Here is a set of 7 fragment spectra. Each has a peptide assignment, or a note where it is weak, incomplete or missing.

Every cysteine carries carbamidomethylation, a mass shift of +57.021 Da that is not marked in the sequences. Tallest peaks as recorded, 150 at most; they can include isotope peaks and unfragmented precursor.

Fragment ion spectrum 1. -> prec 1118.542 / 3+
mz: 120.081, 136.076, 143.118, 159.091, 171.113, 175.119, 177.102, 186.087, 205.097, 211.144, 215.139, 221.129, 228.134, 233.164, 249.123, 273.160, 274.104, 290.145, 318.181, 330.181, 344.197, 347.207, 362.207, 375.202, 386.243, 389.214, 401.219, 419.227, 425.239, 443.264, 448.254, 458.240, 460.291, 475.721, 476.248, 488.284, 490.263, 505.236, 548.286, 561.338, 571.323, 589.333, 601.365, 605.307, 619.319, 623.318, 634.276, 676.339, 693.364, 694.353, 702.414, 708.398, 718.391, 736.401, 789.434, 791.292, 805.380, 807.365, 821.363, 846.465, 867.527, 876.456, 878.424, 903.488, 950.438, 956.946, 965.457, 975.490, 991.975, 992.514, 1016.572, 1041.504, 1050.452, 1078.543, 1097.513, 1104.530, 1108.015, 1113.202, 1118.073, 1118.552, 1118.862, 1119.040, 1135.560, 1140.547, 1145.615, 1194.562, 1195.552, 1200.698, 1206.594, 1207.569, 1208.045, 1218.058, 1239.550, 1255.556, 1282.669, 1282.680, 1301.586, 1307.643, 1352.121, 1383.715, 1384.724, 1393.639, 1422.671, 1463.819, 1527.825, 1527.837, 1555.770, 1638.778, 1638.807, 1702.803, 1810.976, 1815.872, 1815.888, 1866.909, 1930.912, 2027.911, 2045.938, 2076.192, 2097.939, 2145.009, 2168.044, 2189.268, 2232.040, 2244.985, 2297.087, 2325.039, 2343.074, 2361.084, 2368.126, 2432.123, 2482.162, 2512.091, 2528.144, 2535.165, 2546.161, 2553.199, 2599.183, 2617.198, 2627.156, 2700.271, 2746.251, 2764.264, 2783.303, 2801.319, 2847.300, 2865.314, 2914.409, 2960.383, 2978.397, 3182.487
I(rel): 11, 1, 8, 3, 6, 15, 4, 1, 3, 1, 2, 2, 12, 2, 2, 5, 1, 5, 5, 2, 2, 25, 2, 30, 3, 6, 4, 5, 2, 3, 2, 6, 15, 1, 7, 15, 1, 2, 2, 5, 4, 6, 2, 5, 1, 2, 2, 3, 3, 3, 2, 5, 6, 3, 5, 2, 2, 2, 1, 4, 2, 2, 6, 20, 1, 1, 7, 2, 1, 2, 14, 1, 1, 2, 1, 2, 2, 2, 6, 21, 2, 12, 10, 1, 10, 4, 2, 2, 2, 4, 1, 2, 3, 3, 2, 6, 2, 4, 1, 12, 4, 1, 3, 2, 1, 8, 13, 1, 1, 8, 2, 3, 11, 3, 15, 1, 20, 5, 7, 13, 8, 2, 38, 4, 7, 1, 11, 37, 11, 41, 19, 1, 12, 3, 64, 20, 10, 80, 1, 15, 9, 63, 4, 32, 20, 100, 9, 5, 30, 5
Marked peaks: 175.119: y_1, 290.145: y_2, 389.214: y_3, 601.365: y_5, 702.414: y_6, 846.465: y_8, 903.488: y_9, 1016.572: y_10, 1145.615: y_11, 1282.680: y_12, 1383.715: y_13, 1555.770: y_15, 1702.803: y_16, 1815.888: y_17, 1930.912: y_18, 2045.938: y_19, 2145.009: y_20, 2232.040: y_21, 2361.084: y_22, 2432.123: y_23, 2546.161: y_24, 2617.198: y_25, 2764.264: y_26, 2978.397: y_28, 3182.487: y_30, 171.113: b_2, 228.134: b_3, 375.202: b_4, 488.284: b_5, 589.333: b_6, 736.401: b_7, 992.514: b_10, 2865.314: b_28, 1638.807: y_16-CH4SO, 1866.909: y_18-CH4SO, 2168.044: y_21-CH4SO, 1108.015: y_21-NH3++, 2297.087: y_22-CH4SO, 2343.074: y_22-H2O, 2368.126: y_23-CH4SO, 1208.045: y_23-NH3++, 2482.162: y_24-CH4SO, 2528.144: y_24-H2O, 2553.199: y_25-CH4SO, 2599.183: y_25-H2O, 2700.271: y_26-CH4SO, 2746.251: y_26-H2O, 2801.319: y_27-CH4SO, 2914.409: y_28-CH4SO, 2960.383: y_28-H2O, 571.323: b_6-H2O, 718.391: b_7-H2O, 975.490: b_10-NH3, 1104.530: b_11-NH3, 2847.300: b_28-H2O, 143.118: a_2, 347.207: a_4, 460.291: a_5, 561.338: a_6, 177.102: internal GF-CO, 186.087: internal AN, 205.097: internal GF, 215.139: internal IT, 221.129: internal TF-CO, 249.123: internal TF, 274.104: internal GDT, 318.181: internal IGF, 344.197: internal FIT-H2O, 362.207: internal FIT, 419.227: internal GFIT, 120.081: imm F, 1384.724: y_13 iso1
Interpretation: GIGFITFANAESVDDLM[+15.9949]GDTHELGGSTIVVDR as its M+1 isotope [almost certain]
Observed mass: 3352.604 Da (M+1 peak)

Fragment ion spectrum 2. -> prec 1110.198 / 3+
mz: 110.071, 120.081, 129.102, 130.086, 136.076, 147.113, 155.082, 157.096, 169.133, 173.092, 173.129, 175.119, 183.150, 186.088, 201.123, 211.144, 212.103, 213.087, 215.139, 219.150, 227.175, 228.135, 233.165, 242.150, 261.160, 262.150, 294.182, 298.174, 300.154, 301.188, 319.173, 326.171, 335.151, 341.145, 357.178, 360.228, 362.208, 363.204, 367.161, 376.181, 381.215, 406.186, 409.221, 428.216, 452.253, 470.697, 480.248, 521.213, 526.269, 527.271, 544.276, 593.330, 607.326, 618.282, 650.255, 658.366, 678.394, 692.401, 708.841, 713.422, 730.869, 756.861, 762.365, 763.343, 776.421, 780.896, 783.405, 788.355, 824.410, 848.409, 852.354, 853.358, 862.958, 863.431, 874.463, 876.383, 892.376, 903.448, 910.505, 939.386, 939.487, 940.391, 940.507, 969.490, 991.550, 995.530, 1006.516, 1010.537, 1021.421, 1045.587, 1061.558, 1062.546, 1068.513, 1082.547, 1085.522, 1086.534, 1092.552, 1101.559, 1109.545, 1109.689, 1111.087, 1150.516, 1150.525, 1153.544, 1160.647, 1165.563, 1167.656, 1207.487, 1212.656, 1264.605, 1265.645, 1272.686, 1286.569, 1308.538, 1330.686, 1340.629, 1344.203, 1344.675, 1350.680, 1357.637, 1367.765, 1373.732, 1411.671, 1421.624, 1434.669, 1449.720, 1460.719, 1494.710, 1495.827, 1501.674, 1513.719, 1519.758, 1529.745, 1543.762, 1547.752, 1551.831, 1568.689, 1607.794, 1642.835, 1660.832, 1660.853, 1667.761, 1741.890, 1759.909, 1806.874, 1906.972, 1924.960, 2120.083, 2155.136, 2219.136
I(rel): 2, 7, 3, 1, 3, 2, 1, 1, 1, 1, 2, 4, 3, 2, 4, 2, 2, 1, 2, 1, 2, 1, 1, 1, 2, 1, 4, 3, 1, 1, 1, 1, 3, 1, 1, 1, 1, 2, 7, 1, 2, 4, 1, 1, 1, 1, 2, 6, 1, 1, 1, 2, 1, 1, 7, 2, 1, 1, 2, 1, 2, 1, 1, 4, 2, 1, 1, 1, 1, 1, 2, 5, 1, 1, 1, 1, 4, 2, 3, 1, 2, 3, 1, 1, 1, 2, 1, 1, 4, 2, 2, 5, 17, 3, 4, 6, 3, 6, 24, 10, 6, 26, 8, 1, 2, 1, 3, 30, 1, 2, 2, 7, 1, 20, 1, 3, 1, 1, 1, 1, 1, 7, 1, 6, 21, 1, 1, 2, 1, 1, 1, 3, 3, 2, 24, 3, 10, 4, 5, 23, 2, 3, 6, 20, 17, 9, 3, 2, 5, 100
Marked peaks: 175.119: y_1, 335.151: y_2, 406.186: y_3, 521.213: y_4, 650.255: y_5, 763.343: y_6, 892.376: y_7, 1021.421: y_8, 1207.487: y_10, 1308.538: y_11, 1421.624: y_12, 1568.689: y_13, 1667.761: y_14, 201.123: b_2, 678.394: b_6, 1068.513: b_9, 1165.563: b_10, 1434.669: b_13, 1547.752: b_14, 1660.832: b_15, 1759.909: b_16, 1906.972: b_17, 1010.537: b_18++, 381.215: b_7-H2O++, 708.841: b_13-H2O++, 1529.745: b_14-H2O, 1642.835: b_15-H2O, 1741.890: b_16-H2O, 173.129: a_2, 1519.758: a_14, 155.082: internal PG, 215.139: internal LT, 227.175: internal IL, 228.135: internal VQ, 233.165: internal FL-CO, 242.150: internal QI, 261.160: internal FL, 360.228: internal LVF, 362.208: internal FLT, 367.161: internal PPGD, 480.248: internal PPGDI, 593.330: internal PPGDIL, 110.071: imm H, 120.081: imm F
Interpretation: TVVQIHTCEPPGDILVFLTGEEEIEDACR as its M+1 isotope [almost certain]
Observed mass: 3327.572 Da (M+1 peak)

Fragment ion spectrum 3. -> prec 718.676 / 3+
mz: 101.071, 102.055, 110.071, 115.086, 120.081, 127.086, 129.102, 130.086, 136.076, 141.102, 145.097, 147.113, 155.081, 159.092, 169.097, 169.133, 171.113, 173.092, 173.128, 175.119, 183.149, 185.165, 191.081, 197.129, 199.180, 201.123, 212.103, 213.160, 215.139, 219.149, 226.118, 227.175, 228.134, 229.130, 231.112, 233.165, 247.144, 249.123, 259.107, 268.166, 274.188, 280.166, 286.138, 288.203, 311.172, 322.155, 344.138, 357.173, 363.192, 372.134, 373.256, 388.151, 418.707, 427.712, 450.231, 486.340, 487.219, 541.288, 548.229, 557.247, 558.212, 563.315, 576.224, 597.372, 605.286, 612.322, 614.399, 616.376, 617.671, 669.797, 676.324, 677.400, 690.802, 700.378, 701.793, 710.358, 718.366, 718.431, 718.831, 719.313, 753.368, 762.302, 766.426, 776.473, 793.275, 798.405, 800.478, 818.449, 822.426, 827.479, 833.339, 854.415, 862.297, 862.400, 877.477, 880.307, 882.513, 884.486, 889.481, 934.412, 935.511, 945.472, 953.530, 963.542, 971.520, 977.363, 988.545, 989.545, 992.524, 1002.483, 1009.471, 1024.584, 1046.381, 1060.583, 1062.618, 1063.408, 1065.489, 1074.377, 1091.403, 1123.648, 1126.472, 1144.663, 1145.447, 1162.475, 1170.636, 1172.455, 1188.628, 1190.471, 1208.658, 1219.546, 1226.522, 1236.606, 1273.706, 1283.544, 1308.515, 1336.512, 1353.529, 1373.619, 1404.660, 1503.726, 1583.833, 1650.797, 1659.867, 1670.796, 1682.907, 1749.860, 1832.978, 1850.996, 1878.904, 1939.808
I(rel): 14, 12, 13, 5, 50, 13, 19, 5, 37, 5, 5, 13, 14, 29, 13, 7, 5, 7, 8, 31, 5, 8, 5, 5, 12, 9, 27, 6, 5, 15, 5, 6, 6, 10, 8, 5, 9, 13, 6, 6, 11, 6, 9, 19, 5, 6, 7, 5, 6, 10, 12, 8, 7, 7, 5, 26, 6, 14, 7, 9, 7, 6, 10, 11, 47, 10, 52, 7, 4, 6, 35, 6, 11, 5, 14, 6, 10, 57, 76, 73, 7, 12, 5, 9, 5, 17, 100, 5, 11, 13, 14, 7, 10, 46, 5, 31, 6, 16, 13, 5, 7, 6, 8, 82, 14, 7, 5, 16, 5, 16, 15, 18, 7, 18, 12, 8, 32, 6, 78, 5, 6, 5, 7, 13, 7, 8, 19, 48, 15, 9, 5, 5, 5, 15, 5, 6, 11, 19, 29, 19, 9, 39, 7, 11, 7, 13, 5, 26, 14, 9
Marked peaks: 175.119: y_1, 274.188: y_2, 373.256: y_3, 486.340: y_4, 614.399: y_5, 800.478: y_6, 963.542: y_7, 1062.618: y_8, 1273.706: y_10, 793.275: b_6, 880.307: b_7, 977.363: b_8, 1091.403: b_9, 1190.471: b_10, 1353.529: b_11, 597.372: y_5-NH3, 231.112: b_2-CH4SO, 862.297: b_7-H2O, 1074.377: b_9-NH3, 1126.472: b_10-CH4SO, 1172.455: b_10-H2O, 1336.512: b_11-NH3, 1063.408: a_9, 1162.475: a_10, 311.172: internal PNV, 101.071: imm Q, 110.071: imm H, 120.081: imm F, 136.076: imm Y, 159.092: imm W
Interpretation: FM[+15.9949]NHSCSPNVYWQLVVR as its M+1 isotope [highly likely]
Observed mass: 2153.006 Da (M+1 peak)

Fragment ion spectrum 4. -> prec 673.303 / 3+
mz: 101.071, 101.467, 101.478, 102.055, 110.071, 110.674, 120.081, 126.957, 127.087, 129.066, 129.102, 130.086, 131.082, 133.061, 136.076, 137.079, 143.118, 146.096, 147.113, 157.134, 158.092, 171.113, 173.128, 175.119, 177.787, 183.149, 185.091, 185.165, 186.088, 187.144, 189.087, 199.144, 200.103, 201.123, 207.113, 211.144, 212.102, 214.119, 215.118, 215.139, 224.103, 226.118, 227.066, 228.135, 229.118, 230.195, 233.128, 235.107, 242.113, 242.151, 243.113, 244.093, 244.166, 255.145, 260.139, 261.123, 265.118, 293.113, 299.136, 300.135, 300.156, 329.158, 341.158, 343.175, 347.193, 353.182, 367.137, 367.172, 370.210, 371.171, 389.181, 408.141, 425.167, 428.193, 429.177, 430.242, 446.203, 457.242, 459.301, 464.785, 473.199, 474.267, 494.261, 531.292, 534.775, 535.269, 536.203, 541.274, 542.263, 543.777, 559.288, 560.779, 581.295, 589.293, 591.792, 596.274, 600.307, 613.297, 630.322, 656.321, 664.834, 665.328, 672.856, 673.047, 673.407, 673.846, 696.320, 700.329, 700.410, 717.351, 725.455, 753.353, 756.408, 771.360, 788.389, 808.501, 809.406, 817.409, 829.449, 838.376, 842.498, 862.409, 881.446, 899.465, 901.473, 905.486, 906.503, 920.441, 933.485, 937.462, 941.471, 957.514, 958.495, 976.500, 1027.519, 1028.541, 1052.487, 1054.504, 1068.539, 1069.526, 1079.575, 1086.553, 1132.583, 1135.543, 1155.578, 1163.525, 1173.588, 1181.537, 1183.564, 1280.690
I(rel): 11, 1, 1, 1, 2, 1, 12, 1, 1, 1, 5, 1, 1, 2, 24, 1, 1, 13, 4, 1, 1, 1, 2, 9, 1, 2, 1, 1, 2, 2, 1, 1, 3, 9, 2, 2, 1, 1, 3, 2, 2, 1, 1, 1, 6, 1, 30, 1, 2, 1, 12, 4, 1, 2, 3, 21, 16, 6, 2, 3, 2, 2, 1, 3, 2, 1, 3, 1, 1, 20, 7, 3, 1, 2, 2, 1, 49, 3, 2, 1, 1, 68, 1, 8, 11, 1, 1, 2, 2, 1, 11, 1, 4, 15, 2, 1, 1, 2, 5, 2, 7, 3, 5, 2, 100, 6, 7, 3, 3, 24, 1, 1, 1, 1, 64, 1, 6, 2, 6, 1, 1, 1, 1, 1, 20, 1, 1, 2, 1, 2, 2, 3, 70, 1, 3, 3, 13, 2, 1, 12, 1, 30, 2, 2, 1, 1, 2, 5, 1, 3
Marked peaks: none
Interpretation: no peptide assigned
Observed mass: 2016.887 Da

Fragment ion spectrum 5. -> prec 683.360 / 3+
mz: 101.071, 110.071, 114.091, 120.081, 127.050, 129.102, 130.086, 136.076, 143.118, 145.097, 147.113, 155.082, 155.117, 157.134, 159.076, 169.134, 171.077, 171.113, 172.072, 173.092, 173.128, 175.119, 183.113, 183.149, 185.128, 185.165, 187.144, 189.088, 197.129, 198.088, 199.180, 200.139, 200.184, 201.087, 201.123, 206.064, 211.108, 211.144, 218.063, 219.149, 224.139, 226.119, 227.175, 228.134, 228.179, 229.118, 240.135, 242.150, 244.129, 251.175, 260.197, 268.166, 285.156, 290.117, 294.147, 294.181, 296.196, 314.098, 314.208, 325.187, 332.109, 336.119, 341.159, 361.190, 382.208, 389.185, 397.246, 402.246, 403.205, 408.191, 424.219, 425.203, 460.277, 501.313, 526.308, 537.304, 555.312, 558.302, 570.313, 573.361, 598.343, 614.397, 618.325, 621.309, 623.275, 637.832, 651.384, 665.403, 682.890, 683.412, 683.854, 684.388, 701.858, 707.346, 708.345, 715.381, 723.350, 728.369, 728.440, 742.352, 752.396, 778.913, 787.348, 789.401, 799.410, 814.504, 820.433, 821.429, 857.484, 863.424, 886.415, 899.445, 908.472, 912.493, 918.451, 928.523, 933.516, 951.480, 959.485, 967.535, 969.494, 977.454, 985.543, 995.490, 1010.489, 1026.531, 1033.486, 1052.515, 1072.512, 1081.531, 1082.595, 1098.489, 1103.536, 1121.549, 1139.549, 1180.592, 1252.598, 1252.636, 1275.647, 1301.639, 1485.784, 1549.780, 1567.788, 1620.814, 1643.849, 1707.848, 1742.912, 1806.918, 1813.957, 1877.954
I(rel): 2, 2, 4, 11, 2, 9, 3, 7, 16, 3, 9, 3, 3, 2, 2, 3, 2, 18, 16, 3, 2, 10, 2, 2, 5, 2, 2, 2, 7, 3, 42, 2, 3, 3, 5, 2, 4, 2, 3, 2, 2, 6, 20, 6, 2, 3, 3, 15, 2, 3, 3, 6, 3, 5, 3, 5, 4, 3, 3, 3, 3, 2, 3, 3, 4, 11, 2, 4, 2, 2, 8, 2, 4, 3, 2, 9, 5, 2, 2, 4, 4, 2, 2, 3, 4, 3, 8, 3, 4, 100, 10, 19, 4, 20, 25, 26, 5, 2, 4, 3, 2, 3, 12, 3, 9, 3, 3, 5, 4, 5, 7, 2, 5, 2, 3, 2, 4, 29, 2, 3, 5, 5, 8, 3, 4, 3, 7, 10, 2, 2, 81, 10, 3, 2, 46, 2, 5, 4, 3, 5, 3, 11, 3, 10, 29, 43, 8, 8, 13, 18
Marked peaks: 175.119: y_1, 637.832: y_11++, 701.858: y_12++, 1549.780: y_13, 1620.814: y_14, 1707.848: y_15, 1806.918: y_16, 1877.954: y_17, 171.113: b_2, 242.150: b_3, 1485.784: y_13-CH4SO, 1643.849: y_15-CH4SO, 1742.912: y_16-CH4SO, 1813.957: y_17-CH4SO, 224.139: b_3-H2O, 143.118: a_2, 101.071: imm Q, 120.081: imm F
Interpretation: AVAVSAFQSETPRPVM[+15.9949]VSR [less likely]
Observed mass: 2047.058 Da

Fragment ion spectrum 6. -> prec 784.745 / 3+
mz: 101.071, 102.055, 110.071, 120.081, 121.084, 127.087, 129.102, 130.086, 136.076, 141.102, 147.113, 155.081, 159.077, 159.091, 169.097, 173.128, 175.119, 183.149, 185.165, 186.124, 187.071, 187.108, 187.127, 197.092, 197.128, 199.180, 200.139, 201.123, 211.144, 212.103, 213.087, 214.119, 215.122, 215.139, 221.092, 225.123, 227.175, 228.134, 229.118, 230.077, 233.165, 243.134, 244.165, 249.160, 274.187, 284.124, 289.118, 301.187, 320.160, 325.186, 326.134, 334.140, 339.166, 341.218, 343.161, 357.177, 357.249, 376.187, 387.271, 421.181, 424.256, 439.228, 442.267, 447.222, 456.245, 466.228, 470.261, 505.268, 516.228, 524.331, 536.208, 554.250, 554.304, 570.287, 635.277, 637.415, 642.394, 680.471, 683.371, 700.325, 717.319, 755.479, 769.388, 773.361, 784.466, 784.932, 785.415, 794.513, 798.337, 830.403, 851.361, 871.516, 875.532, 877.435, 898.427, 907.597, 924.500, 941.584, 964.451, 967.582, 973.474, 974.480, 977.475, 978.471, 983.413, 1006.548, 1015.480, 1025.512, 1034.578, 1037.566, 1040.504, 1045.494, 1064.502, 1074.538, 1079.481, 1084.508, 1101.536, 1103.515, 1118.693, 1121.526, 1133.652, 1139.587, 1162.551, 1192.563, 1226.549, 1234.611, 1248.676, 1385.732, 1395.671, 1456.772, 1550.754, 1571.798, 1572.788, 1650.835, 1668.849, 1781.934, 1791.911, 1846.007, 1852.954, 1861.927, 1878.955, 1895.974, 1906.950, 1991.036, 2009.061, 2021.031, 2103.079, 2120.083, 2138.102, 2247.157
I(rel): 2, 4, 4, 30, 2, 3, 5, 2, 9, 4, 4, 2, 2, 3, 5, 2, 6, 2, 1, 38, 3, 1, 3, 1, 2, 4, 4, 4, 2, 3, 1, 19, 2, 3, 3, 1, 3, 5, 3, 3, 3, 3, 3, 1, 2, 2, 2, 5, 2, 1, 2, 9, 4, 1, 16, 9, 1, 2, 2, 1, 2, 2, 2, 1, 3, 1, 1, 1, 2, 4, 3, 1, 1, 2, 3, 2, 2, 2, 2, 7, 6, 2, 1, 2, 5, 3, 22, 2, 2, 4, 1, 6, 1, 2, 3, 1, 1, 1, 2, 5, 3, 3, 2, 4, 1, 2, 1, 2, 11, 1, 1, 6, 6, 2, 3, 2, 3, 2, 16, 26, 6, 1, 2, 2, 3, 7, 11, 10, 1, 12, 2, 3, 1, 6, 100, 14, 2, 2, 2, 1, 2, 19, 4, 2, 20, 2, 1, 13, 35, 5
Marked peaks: 175.119: y_1, 274.187: y_2, 387.271: y_3, 524.331: y_4, 637.415: y_5, 871.516: y_7, 1034.578: y_8, 1133.652: y_9, 1248.676: y_10, 1385.732: y_11, 1456.772: y_12, 1571.798: y_13, 1668.849: y_14, 1781.934: y_15, 1895.974: y_16, 2009.061: y_17, 2138.102: y_18, 214.119: b_2, 343.161: b_3, 456.245: b_4, 570.287: b_5, 683.371: b_6, 1650.835: y_14-H2O, 1878.955: y_16-NH3, 1991.036: y_17-H2O, 2120.083: y_18-H2O, 197.092: b_2-NH3, 326.134: b_3-NH3, 877.435: b_8-H2O, 186.124: a_2, 159.077: internal DA-CO, 183.149: internal IP-CO, 187.071: internal DA, 200.139: internal LN-CO, 201.123: internal VE-CO, 211.144: internal IP, 213.087: internal PD, 215.139: internal EL-CO, 225.123: internal EL-H2O, 228.134: internal LN, 229.118: internal VE, 243.134: internal EL, 284.124: internal PDA, 325.186: internal NIP, 339.166: internal ELN-H2O, 341.218: internal LNI, 357.177: internal ELN, 421.181: internal PDAH, 470.261: internal ELNI, 536.208: internal PDAHD, 635.277: internal PDAHDV, 102.055: imm E, 110.071: imm H, 120.081: imm F, 136.076: imm Y, 121.084: imm F iso1, 187.127: a_2 iso1, 215.122: b_2 iso1
Interpretation: NVELNIPDAHDVYSFLHLVR as its M+1 isotope [almost certain]
Observed mass: 2351.213 Da (M+1 peak)

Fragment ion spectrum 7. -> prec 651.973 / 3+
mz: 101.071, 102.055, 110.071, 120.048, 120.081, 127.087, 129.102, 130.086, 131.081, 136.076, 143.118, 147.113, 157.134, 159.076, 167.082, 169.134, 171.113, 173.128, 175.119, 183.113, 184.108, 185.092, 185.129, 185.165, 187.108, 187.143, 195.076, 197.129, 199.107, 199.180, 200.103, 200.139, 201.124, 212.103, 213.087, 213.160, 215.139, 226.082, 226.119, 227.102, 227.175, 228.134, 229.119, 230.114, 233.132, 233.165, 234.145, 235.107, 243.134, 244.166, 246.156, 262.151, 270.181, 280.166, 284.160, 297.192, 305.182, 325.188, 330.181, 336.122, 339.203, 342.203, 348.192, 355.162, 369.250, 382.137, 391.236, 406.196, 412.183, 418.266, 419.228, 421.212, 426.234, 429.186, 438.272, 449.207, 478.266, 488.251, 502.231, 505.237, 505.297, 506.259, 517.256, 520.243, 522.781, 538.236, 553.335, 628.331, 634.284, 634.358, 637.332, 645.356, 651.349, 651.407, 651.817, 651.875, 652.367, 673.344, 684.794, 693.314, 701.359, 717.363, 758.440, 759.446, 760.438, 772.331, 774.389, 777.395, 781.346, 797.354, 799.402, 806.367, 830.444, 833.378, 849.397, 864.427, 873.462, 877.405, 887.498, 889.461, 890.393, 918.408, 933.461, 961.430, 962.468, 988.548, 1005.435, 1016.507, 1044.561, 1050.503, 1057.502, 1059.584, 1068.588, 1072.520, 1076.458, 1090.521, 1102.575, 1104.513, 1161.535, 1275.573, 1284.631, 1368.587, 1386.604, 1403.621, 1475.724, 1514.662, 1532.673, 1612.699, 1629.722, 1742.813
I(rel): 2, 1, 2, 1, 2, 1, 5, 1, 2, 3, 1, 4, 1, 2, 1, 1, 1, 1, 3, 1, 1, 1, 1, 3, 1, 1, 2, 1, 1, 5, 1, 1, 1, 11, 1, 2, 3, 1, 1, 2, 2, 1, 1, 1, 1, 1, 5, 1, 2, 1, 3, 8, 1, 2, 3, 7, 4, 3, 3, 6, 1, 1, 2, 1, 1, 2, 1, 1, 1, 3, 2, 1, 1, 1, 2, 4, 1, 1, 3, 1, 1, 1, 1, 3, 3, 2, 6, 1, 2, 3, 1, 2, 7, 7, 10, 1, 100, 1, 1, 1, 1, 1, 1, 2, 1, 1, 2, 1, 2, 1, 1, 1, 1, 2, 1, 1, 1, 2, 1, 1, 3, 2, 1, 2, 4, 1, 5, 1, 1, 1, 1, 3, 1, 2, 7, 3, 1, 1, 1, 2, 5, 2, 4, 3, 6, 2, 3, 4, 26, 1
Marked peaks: 175.119: y_1, 262.151: y_2, 505.237: y_5, 634.284: y_6, 781.346: y_7, 918.408: y_8, 1005.435: y_9, 1104.513: y_10, 1161.535: y_11, 1275.573: y_12, 1403.621: y_13, 1532.673: y_14, 1629.722: y_15, 1742.813: y_16, 212.103: b_2, 325.188: b_3, 890.393: b_17++, 1386.604: y_13-NH3, 693.314: y_13-H2O++, 1514.662: y_14-H2O, 1612.699: y_15-NH3, 806.367: y_15-H2O++, 195.076: b_2-NH3, 833.378: b_8-NH3, 127.087: a_1, 184.108: a_2, 297.192: a_3, 355.162: internal PEQ, 101.071: imm Q, 102.055: imm E, 110.071: imm H, 120.081: imm F
Interpretation: [+26.0157]-QGLPEQNGVSHFEAGDSR [highly likely]
Observed mass: 1952.897 Da

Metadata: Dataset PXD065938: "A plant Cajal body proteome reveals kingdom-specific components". In terms of species, the sample is from Nicotiana benthamiana. The study isolates plant Cajal bodies from Nicotiana benthamiana leaves by fluorescence-activated nuclei and particle sorting of coilin-GFP-labelled particles and profiles them by label-free proteomics against nuclear input and negative-control samples. TurboID proximity labelling with Cajal body proteins as baits, against free TurboID, complements the isolated proteome. The deposited runs are search-engine peak list partitions, each pooling spectra from all samples of one experiment. The proteins were cleaved with trypsin. Note that fragments of known charge are reported as if singly charged.